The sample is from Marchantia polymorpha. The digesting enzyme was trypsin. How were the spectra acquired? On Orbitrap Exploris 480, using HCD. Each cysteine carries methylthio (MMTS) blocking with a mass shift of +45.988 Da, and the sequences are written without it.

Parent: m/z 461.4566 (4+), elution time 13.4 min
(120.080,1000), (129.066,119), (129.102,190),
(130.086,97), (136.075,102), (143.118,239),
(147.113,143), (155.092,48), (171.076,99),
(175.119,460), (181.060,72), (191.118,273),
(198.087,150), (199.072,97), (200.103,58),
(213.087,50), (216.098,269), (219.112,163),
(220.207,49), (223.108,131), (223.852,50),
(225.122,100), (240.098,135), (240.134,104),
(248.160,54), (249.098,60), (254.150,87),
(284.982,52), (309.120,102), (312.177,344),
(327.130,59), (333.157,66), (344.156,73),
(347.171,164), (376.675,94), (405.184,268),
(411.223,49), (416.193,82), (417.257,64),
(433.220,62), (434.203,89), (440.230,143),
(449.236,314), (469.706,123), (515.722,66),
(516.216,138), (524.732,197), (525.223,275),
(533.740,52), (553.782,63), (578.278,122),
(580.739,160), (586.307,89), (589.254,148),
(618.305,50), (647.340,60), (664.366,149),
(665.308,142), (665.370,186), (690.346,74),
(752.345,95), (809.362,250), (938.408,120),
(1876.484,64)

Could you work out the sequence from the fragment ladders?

The precursor m/z of 461.4566 at charge 4+ translates to a neutral mass of 1841.797 Da.

y ions read from the C-terminal end; the starting point is water plus a proton (19.018):
y1 175.119: +156.101 = R
y2 312.177: +137.058 = H
y3 449.236: +137.059 = H
y4 578.278: +129.042 = E
y5 665.308: +87.030 = S
y6 752.345: +87.037 = S
y7 809.362: +57.017 = G
y8 938.408: +129.046 = E
From the last y ion up to MH+: 904.40 = a stretch that the mass alone does not identify

b ions: N-terminus first, starting mass one proton (1.007):
b2 219.112: +218.105 = a mass that would fit A + F
b3 347.171: +128.059 = Q
b4 434.203: +87.032 = S

Between the cleavages of b 434.203 and y 938.408, by the precursor mass: 471.20 = a stretch that the mass alone does not identify

Combined: [gap 218.105]QS[gap 471.20]EGSSEHHR. These steps give only the mass of each gap.

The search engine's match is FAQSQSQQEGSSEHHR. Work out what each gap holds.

218.105 = FA (calculated 218.106)
471.20 = QSQQ (calculated 471.208)
Its calculated mass is 1841.804 Da, and the precursor gives 1841.797.

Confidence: firm, 99%
Labelled peaks: 175.119 is y1, 312.177 is y2, 449.236 is y3, 225.122 is y3^2, 578.278 is y4, 665.308 is y5, 333.157 is y5^2, 752.345 is y6, 376.675 is y6^2, 809.362 is y7, 405.184 is y7^2, 938.408 is y8, 469.706 is y8^2, 533.740 is y9^2, 219.112 is b2, 347.171 is b3, 434.203 is b4, 524.732 is y9-H2O^2, 525.223 is y9-NH3^2, 589.254 is y10-NH3^2, 416.193 is b4-H2O, 191.118 is a2, 198.087 is internal-QS-H2O, 200.103 is internal-AQ, 216.098 is internal-QS, 344.156 is internal-QSQ, 120.080 is imm. F